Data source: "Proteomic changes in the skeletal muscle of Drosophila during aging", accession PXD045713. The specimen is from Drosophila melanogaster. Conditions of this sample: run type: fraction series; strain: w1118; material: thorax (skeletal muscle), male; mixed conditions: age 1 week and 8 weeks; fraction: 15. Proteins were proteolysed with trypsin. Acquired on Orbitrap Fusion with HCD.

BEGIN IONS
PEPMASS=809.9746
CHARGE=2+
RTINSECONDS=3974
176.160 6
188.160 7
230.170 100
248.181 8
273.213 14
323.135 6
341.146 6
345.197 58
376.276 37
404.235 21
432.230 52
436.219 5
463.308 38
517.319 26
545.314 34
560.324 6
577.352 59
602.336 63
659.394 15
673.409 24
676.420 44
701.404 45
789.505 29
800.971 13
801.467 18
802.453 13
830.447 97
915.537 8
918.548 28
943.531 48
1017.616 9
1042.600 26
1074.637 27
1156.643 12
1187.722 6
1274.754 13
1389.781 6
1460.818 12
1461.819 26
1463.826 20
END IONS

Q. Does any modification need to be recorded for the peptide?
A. Yes. What should be reported: a TMT 6/10/11-plex tag on the N-terminus and a TMT 6/10/11-plex tag on K11.

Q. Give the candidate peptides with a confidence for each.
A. (+229.16)-DSLGVEIVNSK(+229.16)
Certainty: secure, 99%

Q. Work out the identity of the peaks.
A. intact tag at 230.170 | b6 at 830.447 | b4 at 602.336 | y3 at 577.352 | b1 at 345.197 | b2 at 432.230 | b7 at 943.531 | b5 at 701.404 | y4 at 676.420 | y2 at 463.308 | y1 at 376.276 | b3 at 545.314 | y5 at 789.505 | y6 at 918.548 | y8 at 1074.637 | b8 at 1042.600 | a3 at 517.319 | a5 at 673.409 | a2 at 404.235 | precursor-NH3++ at 801.467 | y4-NH3 at 659.394 | y10 at 1274.754 | a6 at 802.453 | precursor-H2O++ at 800.971 | b9 at 1156.643 | y7 at 1017.616 | a7 at 915.537 | y9 at 1187.722 | y3-NH3 at 560.324

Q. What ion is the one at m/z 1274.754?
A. It is y10 at m/z 1274.754: the last 10 residues (SLGVEIVNSK), charge 1+.

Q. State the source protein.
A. Adenylyl cyclase-associated protein (capt, Q9VPX6), residues 731 to 741.

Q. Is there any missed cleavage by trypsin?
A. No missed cleavages.